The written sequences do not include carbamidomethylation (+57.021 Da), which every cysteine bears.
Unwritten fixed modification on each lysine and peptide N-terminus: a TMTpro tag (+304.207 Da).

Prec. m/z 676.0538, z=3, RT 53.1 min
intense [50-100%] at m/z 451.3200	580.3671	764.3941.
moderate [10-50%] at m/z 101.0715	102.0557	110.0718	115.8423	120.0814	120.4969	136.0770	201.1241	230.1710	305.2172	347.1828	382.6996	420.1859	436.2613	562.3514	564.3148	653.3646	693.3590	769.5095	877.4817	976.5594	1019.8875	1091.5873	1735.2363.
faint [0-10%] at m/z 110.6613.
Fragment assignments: y1 +K 451.32, y2 +E 580.37, b1 +M 436.26, b2 +Q 564.31, b3 +E 693.36, b4 +A 764.39, b5 +L 877.48, b6 +V 976.56, b7 +D 1091.59, y2-H2O 562.35, Q immonium 101.07, E immonium 102.06, tag ion 305.22
Best match: MQEALVDLELEK
Conf.: near certain, 99%
Next best: none close
Mods: only the fixed ones; Monoisotopic mass: 2025.1313 Da; Bond coverage: 9 of 11; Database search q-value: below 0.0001; Protein: Mitotic spindle assembly checkpoint protein MAD1 (Mad1l1, Q9WTX8); Taxon: Mus musculus; Residues whose order the peaks leave open: L8-L10

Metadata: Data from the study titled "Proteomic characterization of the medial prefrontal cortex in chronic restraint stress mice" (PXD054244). The origin of the sample is Mus musculus. Recorded for this sample: material: medial prefrontal cortex. The digestion used trypsin. The instrument used was Orbitrap Fusion Lumos.